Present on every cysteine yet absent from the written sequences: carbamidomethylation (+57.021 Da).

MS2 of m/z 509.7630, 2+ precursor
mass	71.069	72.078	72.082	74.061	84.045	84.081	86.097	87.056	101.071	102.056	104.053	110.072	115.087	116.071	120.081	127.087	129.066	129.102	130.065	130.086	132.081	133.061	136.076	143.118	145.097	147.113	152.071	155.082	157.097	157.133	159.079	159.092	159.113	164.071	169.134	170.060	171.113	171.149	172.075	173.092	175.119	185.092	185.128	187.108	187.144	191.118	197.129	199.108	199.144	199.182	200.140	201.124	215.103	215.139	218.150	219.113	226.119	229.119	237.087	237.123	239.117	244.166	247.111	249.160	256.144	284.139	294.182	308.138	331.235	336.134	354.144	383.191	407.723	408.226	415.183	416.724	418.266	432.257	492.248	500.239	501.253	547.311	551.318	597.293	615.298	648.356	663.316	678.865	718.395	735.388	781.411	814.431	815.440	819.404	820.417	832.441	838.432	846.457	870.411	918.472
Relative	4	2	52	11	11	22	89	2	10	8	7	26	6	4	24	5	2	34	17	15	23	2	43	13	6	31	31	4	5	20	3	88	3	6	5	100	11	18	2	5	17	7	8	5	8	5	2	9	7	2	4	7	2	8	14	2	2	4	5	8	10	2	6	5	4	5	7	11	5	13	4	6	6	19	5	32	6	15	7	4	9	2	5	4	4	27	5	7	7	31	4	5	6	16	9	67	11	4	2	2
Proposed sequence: WPSTESIAK
Conf.: 0.99
Alternatives: none in contention
PTMs: none; Chemical formula: C46H71N11O15; Mass error: -1.6 ppm; Cleavages seen: 8 of 8; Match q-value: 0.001; Neutral mass: 1017.511 Da; Stretches of unproven order: none
Ions assigned: [(147.113, "y1"), (218.150, "y2"), (331.235, "y3"), (418.266, "y4"), (547.311, "y5"), (648.356, "y6"), (735.388, "y7"), (832.441, "y8"), (416.724, "y8++"), (284.139, "b2"), (129.102, "y1-H2O"), (130.086, "y1-NH3"), (200.140, "y2-H2O"), (201.124, "y2-NH3"), (814.431, "y8-H2O"), (407.723, "y8-H2O++"), (256.144, "a2"), (501.253, "parent-NH3++"), (415.183, "internal PSTE"), (615.298, "internal PSTESI"), (74.061, "T immonium"), (84.045, "E-H2O immonium"), (84.081, "K-NH3 immonium"), (86.097, "L/I immonium"), (102.056, "E immonium"), (159.092, "W immonium")]

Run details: The biological material was derived from Methylocystis hydrogenophila. enzyme=trypsin. The instrument was Q Exactive.